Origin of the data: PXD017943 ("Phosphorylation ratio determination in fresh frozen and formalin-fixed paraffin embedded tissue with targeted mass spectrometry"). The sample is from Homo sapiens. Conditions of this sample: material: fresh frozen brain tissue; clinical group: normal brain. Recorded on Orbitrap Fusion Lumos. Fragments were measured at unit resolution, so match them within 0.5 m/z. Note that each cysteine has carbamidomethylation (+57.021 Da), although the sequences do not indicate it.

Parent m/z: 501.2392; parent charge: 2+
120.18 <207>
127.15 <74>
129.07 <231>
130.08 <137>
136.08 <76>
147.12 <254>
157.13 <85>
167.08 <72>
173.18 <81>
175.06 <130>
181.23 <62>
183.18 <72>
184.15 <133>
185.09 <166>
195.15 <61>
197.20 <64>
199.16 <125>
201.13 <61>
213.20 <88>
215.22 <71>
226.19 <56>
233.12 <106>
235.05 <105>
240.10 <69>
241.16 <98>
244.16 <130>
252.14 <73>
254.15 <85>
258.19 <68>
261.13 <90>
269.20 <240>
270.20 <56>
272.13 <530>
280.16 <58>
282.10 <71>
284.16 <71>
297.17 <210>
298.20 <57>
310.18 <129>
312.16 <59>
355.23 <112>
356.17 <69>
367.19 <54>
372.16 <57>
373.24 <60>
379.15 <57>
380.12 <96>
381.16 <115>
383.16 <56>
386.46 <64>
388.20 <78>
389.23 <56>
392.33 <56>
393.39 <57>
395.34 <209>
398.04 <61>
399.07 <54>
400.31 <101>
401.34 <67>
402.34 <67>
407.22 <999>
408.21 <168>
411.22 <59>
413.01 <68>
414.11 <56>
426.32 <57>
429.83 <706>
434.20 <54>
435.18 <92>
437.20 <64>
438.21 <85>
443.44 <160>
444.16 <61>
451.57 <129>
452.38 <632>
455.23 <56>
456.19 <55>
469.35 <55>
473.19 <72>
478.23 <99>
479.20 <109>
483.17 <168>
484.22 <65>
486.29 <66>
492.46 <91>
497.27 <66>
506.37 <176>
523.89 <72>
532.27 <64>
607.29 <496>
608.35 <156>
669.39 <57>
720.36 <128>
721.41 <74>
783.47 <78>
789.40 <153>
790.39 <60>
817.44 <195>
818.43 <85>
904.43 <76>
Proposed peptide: NS[Phospho]ITVPYK
Confidence in the match: 90%
PTMs: phosphorylation on S2 | Molecular formula: C42H69N10O16P | Theoretical neutral mass: 1000.4631 Da | Mass error: +0.8 ppm | Share of listed intensity explained: 38% | Bond coverage: 6 of 7
Fragment assignments: 147.12 y(1); 310.18 y(2); 407.22 y(3); 506.37 y(4); 607.29 y(5); 720.36 y(6); 282.10 b(2); 129.07 y(1)-18; 789.40 y(7)-98; 184.15 b(2)-98; 297.17 b(3)-98; 478.23 b(4)-18; 479.20 b(4)-17; 497.27 b(5)-98; 367.19 a(3); 254.15 a(2) or y(4)^2+; 452.38 precursor-98^2+; 492.46 precursor-18^2+; 136.08 imm(Y); 408.21 y(3) M+1; 608.35 y(5) M+1; 721.41 y(6) M+1; 790.39 y(7)-98 M+1